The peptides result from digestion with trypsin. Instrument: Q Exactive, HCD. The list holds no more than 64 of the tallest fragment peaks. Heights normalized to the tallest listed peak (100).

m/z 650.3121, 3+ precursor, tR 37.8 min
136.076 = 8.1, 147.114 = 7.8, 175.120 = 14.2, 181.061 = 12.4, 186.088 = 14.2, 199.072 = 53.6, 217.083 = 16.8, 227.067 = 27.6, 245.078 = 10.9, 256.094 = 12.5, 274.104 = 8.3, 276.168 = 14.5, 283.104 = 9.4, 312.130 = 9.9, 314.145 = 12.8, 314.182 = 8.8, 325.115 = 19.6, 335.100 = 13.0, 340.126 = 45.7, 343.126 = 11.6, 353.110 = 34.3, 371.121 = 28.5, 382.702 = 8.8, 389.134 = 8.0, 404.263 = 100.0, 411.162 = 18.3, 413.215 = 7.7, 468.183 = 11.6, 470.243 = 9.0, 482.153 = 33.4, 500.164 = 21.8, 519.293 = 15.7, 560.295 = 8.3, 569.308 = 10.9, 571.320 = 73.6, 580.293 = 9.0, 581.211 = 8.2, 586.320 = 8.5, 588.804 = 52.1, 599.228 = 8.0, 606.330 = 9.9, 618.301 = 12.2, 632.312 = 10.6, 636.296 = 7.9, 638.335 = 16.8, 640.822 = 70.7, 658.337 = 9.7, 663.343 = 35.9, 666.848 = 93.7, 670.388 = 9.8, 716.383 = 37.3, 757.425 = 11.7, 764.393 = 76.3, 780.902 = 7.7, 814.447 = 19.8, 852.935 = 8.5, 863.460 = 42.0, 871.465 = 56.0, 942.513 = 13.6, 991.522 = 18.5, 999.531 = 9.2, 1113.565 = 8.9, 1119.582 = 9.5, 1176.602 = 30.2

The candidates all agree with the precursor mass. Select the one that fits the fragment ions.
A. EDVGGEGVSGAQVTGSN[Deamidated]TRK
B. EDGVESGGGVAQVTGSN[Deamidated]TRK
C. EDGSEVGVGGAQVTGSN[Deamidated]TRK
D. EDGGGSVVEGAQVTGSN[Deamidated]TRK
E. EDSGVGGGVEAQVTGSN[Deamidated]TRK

C. A count of matched b and y ions gives 13 for A, 13 for B, 20 for C, 13 for D and 13 for E.

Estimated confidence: high
Peak labels:
404.263	y3
666.848	y14^2
764.393	y7
588.804	y12^2
863.460	y8
716.383	y15^2
663.343	y6
1176.602	y12
371.121	b4-H2O
227.067	b2-H2O
500.164	b5-H2O
991.522	y9
638.335	y13^2
217.083	a2
519.293	y4
186.088	internal GGA
314.145	internal GGAQ
245.078	b2
606.330	y5
658.337	y14-NH3^2
1119.582	y11
580.293	y12-NH3^2
382.702	y7^2
852.935	y18^2
560.295	y11^2
274.104	a3
389.134	b4
599.228	b6-H2O
147.114	y1
780.902	y16^2